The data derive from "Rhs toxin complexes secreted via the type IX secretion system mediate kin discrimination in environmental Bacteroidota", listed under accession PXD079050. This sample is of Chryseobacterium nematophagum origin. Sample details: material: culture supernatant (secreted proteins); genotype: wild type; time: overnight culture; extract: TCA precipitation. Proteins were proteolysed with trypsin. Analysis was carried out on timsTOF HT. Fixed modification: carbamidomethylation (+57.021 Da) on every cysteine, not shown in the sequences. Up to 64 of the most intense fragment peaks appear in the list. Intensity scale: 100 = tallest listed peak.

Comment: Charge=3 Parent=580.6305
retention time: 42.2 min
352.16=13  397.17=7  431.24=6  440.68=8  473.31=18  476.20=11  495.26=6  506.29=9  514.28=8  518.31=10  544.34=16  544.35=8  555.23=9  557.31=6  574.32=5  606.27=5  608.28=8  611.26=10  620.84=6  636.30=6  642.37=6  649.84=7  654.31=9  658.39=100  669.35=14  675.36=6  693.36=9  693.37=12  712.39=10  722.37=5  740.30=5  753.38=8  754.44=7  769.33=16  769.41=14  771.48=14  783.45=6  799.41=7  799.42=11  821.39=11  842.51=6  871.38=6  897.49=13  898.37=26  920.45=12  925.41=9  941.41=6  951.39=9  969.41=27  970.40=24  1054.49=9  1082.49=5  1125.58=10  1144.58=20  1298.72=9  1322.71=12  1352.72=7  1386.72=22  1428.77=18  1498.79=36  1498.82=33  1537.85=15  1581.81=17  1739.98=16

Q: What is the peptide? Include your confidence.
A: GTMQHVDEAINAALAAK, probability 99%

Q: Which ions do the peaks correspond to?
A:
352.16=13[int(HVD)]  397.17=7[int(MQH)]  431.24=6[?]  440.68=8[b8-H2O^2+]  473.31=18[y5]  476.20=11[b9-H2O^2+]  495.26=6[?]  506.29=9[?]  514.28=8[?]  518.31=10[?]  544.34=16[y6]  544.35=8[?]  555.23=9[b5]  557.31=6[?]  574.32=5[?]  606.27=5[?]  608.28=8[?]  611.26=10[?]  620.84=6[?]  636.30=6[b6-H2O]  642.37=6[?]  649.84=7[?]  654.31=9[b6]  658.39=100[y7]  669.35=14[?]  675.36=6[?]  693.36=9[?]  693.37=12[?]  712.39=10[?]  722.37=5[?]  740.30=5[?]  753.38=8[?]  754.44=7[y8-NH3]  769.33=16[b7]  769.41=14[?]  771.48=14[y8]  783.45=6[?]  799.41=7[?]  799.42=11[?]  821.39=11[?]  842.51=6[y9]  871.38=6[?]  897.49=13[?]  898.37=26[b8]  920.45=12[?]  925.41=9[?]  941.41=6[?]  951.39=9[b9-H2O]  969.41=27[b9]  970.40=24[?]  1054.49=9[?]  1082.49=5[b10]  1125.58=10[?]  1144.58=20[?]  1298.72=9[?]  1322.71=12[y13]  1352.72=7[?]  1386.72=22[?]  1428.77=18[?]  1498.79=36[?]  1498.82=33[?]  1537.85=15[?]  1581.81=17[y15]  1739.98=16[?]